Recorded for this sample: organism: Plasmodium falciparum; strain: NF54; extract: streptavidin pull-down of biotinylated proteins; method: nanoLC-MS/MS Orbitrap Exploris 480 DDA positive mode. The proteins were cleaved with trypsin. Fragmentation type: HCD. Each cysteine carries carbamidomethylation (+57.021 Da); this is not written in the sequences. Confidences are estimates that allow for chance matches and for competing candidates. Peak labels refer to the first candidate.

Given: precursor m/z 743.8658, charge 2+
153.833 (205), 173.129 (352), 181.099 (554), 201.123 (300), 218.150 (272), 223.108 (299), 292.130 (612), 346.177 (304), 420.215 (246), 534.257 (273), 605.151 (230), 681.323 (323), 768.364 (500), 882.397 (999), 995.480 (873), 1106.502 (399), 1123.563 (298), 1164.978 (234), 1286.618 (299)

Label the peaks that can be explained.
y2 (218.150) | y4 (420.215) | y5 (534.257) | y6 (681.323) | y7 (768.364) | y8 (882.397) | y9 (995.480) | y11 (1286.618) | b2 (201.123) | y10-NH3 (1106.502) | b3-H2O (346.177) | a2 (173.129) | internal YQ (292.130)

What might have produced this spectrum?
LSYQINSFNSDAK, 99%

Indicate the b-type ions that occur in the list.
b2.